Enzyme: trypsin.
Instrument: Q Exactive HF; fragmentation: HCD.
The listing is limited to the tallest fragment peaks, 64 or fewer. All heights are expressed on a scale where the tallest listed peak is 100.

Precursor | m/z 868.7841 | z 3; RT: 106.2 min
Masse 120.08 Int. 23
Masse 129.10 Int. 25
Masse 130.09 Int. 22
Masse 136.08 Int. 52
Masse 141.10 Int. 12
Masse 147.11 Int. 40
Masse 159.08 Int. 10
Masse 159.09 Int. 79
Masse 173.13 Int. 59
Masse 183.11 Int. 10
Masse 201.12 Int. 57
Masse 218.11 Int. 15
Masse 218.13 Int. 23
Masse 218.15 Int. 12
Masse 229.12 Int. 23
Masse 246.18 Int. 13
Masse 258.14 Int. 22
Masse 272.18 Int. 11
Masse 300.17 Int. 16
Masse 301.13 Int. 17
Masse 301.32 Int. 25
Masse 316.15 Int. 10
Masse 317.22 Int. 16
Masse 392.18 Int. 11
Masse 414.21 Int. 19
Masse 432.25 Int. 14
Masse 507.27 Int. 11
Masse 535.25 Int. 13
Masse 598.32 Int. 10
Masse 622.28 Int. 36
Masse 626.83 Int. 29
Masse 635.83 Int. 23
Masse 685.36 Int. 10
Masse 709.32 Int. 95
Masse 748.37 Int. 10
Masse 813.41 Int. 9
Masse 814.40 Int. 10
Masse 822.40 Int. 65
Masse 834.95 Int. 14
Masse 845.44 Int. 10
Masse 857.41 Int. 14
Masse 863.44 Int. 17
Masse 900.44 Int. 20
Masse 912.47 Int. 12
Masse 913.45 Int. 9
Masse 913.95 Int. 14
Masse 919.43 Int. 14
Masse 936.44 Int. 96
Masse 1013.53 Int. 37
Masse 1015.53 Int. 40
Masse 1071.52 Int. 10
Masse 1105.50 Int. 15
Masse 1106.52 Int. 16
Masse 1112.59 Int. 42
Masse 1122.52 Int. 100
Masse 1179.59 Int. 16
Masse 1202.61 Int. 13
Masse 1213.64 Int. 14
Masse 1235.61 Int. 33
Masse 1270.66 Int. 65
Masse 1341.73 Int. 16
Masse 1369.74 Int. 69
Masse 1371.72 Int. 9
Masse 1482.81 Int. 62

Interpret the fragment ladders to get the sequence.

The 3+ precursor ion, m/z 868.7841, has neutral mass 2603.330 Da.

The y series is read from the C-terminus and starts from water plus a proton (19.018):
y1 147.11: +128.09 = K
y2 246.18: +99.07 = V
y3 317.22: +71.04 = A
y4 432.25: +115.03 = D
y5 535.25: +103.00 = C
y6 622.28: +87.03 = S
y7 709.32: +87.04 = S
y8 822.40: +113.08 = L/I
y9 936.44: +114.04 = N
y10 1122.52: +186.08 = W
y11 1235.61: +113.09 = L/I
Taking the last y ion from MH+ leaves 1368.73 = a gap of unknown composition

The b series goes from the N-terminus, and its starting value is a proton (1.007):
b2 201.12: +200.11 = tentatively L/I + S, or T + V, order unknown
b3 316.15: +115.03 = D
b(n) 900.44: +584.29 = a gap of unknown composition
b(n) 1013.53: +113.09 = L/I
b(n) 1112.59: +99.06 = V
b(n) 1213.64: +101.05 = T
b(n) 1270.66: +57.02 = G
b(n) 1369.74: +99.08 = V
b(n) 1482.81: +113.07 = L/I

Result: [200.11 Da]D[584.29 Da]LVTGVLWNLSSCDAVK, incomplete where a mass is shown. Mass does not tell L from I, so L stands for either.

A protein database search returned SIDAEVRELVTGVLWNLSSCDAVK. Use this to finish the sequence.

SI accounts for the 200.11 gap (calc. 200.116).
AEVRE accounts for the 584.29 gap (calc. 584.292).
Its calculated mass is 2603.327 Da, and the precursor gives 2603.330.

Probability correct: 99%
Fragment matches:
mz,ion
129.10,y1-H2O
130.09,y1-NH3
147.11,y1
159.08,int(TG)
159.09,Imm-W
173.13,a2
183.11,b2-H2O
201.12,b2
229.12,int(ID)
246.18,y2
258.14,int(VTG)
272.18,int(LW-CO)
300.17,int(LW)
301.13,int(WN)
316.15,b3
317.22,y3
414.21,int(LWN)
432.25,y4
507.27,b9 2+
535.25,y5
598.32,b11-H2O 2+
622.28,y6
626.83,b12-H2O 2+
635.83,b12 2+
685.36,b13 2+
709.32,y7
822.40,y8
834.95,b15 2+
900.44,b8
936.44,y9
1013.53,b9
1105.50,y10-NH3
1112.59,b10
1122.52,y10
1202.61,y22 2+
1213.64,b11
1235.61,y11
1270.66,b12
1369.74,b13
1482.81,b14